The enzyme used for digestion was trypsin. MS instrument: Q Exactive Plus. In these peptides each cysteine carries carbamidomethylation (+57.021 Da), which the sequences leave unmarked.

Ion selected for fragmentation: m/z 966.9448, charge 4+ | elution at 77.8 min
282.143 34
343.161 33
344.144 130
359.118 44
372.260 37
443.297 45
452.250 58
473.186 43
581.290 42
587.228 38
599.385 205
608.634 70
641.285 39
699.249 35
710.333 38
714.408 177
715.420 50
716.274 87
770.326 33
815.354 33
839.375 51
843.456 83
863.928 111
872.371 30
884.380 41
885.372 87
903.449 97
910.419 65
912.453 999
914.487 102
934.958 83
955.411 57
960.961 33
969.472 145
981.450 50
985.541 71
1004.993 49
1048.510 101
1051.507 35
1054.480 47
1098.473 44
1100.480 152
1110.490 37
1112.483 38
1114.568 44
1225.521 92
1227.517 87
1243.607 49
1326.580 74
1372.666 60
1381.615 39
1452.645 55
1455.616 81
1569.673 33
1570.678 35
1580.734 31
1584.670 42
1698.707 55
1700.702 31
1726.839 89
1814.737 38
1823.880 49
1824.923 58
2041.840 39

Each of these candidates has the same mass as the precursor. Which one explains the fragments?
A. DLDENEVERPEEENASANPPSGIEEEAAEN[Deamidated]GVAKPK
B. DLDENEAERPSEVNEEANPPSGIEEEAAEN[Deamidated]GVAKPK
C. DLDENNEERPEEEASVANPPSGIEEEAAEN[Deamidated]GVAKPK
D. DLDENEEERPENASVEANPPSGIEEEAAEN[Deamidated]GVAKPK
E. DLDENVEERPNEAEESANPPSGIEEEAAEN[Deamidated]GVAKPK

A (DLDENEVERPEEENASANPPSGIEEEAAEN[Deamidated]GVAKPK). Count the b and y ions that match: 30 for A, 22 for B, 21 for C, 23 for D and 25 for E.

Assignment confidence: 99%
Fragment annotation:
- 282.143: internal PPS
- 343.161: internal NEV
- 344.144: b3+
- 359.118: internal DEN
- 372.260: y3+
- 443.297: y4+
- 452.250: internal PPSGI
- 473.186: b4+
- 581.290: internal PPSGIE
- 587.228: b5+
- 599.385: y6+
- 608.634: y18+++
- 699.249: b6-NH3+
- 714.408: y7+
- 716.274: b6+
- 815.354: b7+
- 843.456: y8+
- 863.928: y17++
- 885.372: b15++
- 903.449: y18-H2O++
- 912.453: y18++
- 914.487: y9+
- 955.411: b17-H2O++
- 960.961: y19-NH3++
- 969.472: y19++
- 985.541: y10+
- 1004.993: y20++
- 1048.510: y21++
- 1100.480: b9+
- 1114.568: y11+
- 1243.607: y12+
- 1326.580: b11+
- 1372.666: y13+
- 1455.616: b12+
- 1584.670: b13+
- 1698.707: b14+
- 1726.839: y17+
- 1823.880: y18+
- 2041.840: b18+